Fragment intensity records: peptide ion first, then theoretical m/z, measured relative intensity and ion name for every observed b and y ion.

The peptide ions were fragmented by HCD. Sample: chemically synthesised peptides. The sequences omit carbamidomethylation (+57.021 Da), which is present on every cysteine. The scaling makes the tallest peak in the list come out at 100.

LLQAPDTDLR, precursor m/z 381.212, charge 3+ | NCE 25
175.12 10 y1
227.18 8 b2
394.20 2 y7^2+
458.23 72 y8^2+
514.77 100 y9^2+
787.39 8 y7

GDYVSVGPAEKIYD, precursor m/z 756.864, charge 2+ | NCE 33
134.04 4 y1
173.06 4 b2
297.11 37 y2
336.12 100 b3
418.21 3 y7^2+
435.19 15 b4
446.72 1 y8^2+
496.26 2 y9^2+
522.22 14 b5
538.29 23 y4
621.29 4 b6
667.33 9 y5
678.31 2 b7
738.37 3 y6
835.42 28 y7
846.40 2 b9
892.44 47 y8
975.44 2 b10
991.51 12 y9
1078.54 30 y10
1103.54 3 b11
1177.61 5 y11
1216.62 15 b12

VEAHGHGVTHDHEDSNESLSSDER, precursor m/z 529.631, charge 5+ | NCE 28
175.12 3 y1
229.12 6 b2
253.61 3 y4^2+
297.13 11 y5^2+
304.16 27 y2
344.66 2 b7^2+
353.67 4 y6^2+
419.19 10 y3
506.22 29 y4
507.89 6 b14^3+
536.90 6 b15^3+
574.91 33 b16^3+
593.25 100 y5
617.93 41 b17^3+
646.94 19 b18^3+
688.32 3 b7
703.81 3 b13^2+
706.34 20 y6
761.33 4 b14^2+
793.37 6 y7
804.84 6 b15^2+
861.86 15 b16^2+
926.39 16 b17^2+
969.90 4 b18^2+

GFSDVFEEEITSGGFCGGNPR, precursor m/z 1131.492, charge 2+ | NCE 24
175.12 6 y1
272.17 40 y2
386.21 6 y3
407.16 13 b4
443.24 4 y4
500.26 23 y5
506.22 21 b5
653.29 12 b6
660.29 20 y6
782.34 13 b7
807.36 13 y7
864.38 18 y8
878.88 2 y16^2+
911.38 11 b8
921.40 54 y9
928.42 2 y17^2+
1008.43 61 y10
1040.42 27 b9
1109.48 100 y11
1153.50 19 b10
1222.56 36 y12
1254.55 12 b11
1341.58 5 b12
1351.61 26 y13
1398.61 3 b13
1480.65 25 y14
1609.69 19 y15
1756.76 20 y16

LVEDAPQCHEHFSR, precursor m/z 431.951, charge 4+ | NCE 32
175.12 9 y1
213.16 16 b2
262.15 12 y2
273.64 7 y4^2+
338.16 1 y5^2+
399.85 59 y9^3+
406.69 13 y6^2+
409.22 23 y3
423.52 4 y10^3+
457.23 2 b4
486.71 28 y7^2+
528.27 2 b5
546.28 31 y4
550.74 13 y8^2+
590.26 3 b10^2+
599.26 100 y9^2+
634.78 21 y10^2+
675.32 21 y5
692.30 13 y11^2+
756.82 4 y12^2+
812.38 21 y6
972.41 21 y7
1100.47 6 y8
1197.52 3 y9

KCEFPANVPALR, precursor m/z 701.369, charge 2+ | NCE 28
175.12 7 y1
288.20 3 y2
289.13 11 b2
418.18 7 b3
419.25 2 y8^2+
456.29 20 y4
492.78 5 y9^2+
555.36 4 y5
565.24 20 b4
637.32 10 y11^2+
669.40 5 y6
733.33 1 b6
740.44 7 y7
837.49 100 y8
847.38 1 b7
946.45 8 b8
984.56 27 y9
1113.61 29 y10
1227.62 3 b11
1273.64 29 y11

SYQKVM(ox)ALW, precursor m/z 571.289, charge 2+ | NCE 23
205.10 100 y1
251.10 12 b2
318.18 13 y2
412.70 20 b7^2+
446.24 9 y7^2+
469.24 24 b8^2+
606.32 5 b5
753.36 9 b6
763.42 13 y6
824.40 41 b7
891.48 26 y7
937.48 93 b8

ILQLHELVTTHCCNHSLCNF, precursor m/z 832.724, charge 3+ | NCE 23
355.23 78 b3
440.16 57 y3
928.95 51 b15^2+
946.40 62 y15^2+
972.46 63 b16^2+
1014.93 100 y16^2+
1029.01 66 b17^2+
1071.47 96 y17^2+
1109.02 44 b18^2+
1135.50 48 y18^2+

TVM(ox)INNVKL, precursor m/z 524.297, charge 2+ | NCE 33
132.10 7 y1
201.12 53 b2
260.20 41 y2
348.16 23 b3
359.27 7 y3
424.24 9 y7^2+
473.31 9 y4
473.77 5 y8^2+
575.29 2 b5
587.35 32 y5
689.33 6 b6
700.44 38 y6
788.40 4 b7
847.47 100 y7
946.54 2 y8

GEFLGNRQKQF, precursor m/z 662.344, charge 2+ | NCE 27
166.09 2 y1
187.07 14 b2
294.14 19 y2
334.14 46 b3
410.72 1 y6^2+
422.24 7 y3
439.24 7 y7^2+
447.22 5 b4
451.73 1 b8^2+
495.78 19 y8^2+
504.25 2 b5
515.78 7 b9^2+
550.30 2 y4
569.31 45 y9^2+
579.80 100 b10^2+
618.29 1 b6
633.83 3 y10^2+
706.40 4 y5
774.39 5 b7
820.44 7 y6
877.46 45 y7
902.45 9 b8
990.55 13 y8
1030.54 39 b9
1137.62 6 y9
1158.60 1 b10